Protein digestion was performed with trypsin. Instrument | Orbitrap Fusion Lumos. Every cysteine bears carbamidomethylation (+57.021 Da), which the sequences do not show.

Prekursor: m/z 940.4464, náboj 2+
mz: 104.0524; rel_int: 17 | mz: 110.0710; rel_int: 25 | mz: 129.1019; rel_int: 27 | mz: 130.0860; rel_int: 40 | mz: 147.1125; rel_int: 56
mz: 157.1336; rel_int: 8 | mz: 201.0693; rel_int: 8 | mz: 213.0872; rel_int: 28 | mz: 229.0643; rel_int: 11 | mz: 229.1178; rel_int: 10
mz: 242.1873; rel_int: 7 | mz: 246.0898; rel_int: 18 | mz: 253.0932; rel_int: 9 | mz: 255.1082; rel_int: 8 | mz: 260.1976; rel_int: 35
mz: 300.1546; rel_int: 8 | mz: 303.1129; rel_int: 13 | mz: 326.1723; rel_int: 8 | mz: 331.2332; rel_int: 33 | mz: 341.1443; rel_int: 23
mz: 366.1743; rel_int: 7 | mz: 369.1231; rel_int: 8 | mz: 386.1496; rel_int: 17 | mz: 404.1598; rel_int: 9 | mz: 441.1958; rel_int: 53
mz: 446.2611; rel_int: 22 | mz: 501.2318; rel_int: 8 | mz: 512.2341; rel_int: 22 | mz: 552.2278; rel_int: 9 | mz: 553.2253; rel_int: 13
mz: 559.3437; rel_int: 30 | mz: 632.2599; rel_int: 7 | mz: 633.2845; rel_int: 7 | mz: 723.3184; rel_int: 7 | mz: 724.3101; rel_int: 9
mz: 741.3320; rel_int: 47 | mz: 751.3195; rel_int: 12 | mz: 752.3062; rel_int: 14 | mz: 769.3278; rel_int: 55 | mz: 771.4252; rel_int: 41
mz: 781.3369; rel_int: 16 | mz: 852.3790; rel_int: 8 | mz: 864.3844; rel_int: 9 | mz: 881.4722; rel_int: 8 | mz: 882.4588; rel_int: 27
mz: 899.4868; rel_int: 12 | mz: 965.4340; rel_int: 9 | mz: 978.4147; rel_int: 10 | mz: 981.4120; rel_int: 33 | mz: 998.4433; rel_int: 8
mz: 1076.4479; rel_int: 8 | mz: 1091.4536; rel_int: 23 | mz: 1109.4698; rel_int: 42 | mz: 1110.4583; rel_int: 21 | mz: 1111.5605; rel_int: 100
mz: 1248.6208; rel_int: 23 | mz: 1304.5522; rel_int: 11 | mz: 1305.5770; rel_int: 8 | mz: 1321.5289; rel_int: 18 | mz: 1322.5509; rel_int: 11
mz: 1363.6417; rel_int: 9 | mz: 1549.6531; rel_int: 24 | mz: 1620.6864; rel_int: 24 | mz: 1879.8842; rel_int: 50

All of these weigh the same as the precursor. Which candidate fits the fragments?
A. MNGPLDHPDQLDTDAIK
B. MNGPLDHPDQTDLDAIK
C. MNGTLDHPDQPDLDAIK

The answer is MNGTLDHPDQPDLDAIK, option C.

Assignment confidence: very high
Fragment ions: imm(M) 104.05, imm(H) 110.07, y1-H2O 129.10, y1-NH3 130.09, y1 147.11, int(PD) 213.09, b2-NH3 229.06, int(LD) 229.12, y2-H2O 242.19, b2 246.09, int(DH) 253.09, y2 260.20, int(LDA) 300.15, b3 303.11, int(PDL) 326.17, y3 331.23, int(PDQ) 341.14, int(LDH) 366.17, b4-H2O 386.15, b4 404.16, int(PDLD) 441.20, y4 446.26, int(PDLDA) 512.23, int(PDQPD) 553.23, y5 559.34, b6 632.26, a7 741.33, b7-H2O 751.32, b7-NH3 752.31, b7 769.33, y7 771.43, y8-H2O 881.47, y8-NH3 882.46, y8 899.49, b9 981.41, b10-H2O 1091.45, b10 1109.47, y10 1111.56, y11 1248.62, b12 1321.53, y12 1363.64, b14 1549.65, b15 1620.69, p 1879.88